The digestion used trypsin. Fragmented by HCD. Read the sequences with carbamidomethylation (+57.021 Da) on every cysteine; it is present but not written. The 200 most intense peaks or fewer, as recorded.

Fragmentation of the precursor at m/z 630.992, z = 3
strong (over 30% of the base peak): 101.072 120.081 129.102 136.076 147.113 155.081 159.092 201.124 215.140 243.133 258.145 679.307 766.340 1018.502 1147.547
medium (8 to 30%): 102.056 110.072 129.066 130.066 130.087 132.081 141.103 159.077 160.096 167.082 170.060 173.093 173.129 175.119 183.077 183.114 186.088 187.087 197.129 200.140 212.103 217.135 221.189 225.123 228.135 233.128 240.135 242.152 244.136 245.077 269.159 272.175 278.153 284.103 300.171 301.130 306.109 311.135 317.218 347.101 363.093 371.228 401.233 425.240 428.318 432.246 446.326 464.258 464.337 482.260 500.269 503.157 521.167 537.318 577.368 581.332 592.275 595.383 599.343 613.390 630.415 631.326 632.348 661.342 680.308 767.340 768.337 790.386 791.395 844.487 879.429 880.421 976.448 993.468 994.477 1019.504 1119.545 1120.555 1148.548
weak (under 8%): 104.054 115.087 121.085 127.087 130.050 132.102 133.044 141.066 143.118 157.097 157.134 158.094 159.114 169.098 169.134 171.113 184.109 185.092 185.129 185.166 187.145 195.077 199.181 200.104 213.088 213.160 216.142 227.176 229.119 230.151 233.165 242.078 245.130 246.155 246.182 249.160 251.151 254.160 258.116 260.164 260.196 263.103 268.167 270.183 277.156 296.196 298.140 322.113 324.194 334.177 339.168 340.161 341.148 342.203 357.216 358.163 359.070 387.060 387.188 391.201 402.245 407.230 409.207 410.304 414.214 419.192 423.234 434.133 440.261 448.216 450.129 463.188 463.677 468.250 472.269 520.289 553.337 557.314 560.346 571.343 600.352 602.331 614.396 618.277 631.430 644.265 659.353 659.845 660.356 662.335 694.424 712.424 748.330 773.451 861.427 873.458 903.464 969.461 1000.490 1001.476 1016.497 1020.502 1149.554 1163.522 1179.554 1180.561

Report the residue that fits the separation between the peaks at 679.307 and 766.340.
The gap comes to 87.033. The residue that fits is serine (S), residue mass 87.032.

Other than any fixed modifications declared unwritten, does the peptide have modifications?
Nope.

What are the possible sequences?
ELVTGVLWNLSSCDAVK
Estimated confidence: firm

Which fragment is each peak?
102.056: a(1), 129.102: y(1)-H2O, 130.087: y(1)-NH3, 133.044: imm. C(cam), 147.113: y(1), 159.092: imm. W, 159.114: y(3)²⁺, 160.096: imm. W iso1, 215.140: a(2), 216.142: a(2) iso1, 225.123: b(2)-H2O, 240.135: int VTG-H2O, 243.133: b(2), 244.136: b(2) iso1, 246.182: y(2), 258.145: int VTG, 270.183: int GVL, 317.218: y(3), 324.194: b(3)-H2O, 340.161: y(6)²⁺, 342.203: b(3), 347.101: int CDA, 357.216: int VTGV, 371.228: int LVTG, 414.214: int LWN, 425.240: b(4)-H2O, 432.246: y(4), 434.133: int SCDA, 450.129: int SSCD, 482.260: b(5)-H2O, 500.269: b(5), 571.343: a(6), 581.332: b(6)-H2O, 592.275: y(5), 599.343: b(6), 600.352: b(6) iso1, 679.307: y(6), 680.308: y(6) iso1, 694.424: b(7)-H2O, 712.424: b(7), 748.330: y(7)-H2O, 766.340: y(7), 767.340: y(7) iso1, 768.337: y(7) iso2, 861.427: y(8)-H2O, 879.429: y(8), 976.448: y(9)-NH3, 993.468: y(9), 994.477: y(9) iso1, 1179.554: y(10), 1180.561: y(10) iso1

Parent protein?
Plakophilin-4 (PKP4, Q99569), residues 633 to 649.

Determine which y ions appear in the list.
y1, y2, y3, y4, y5, y6, y7, y8, y9 and y10.

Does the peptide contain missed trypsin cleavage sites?
No missed cleavages.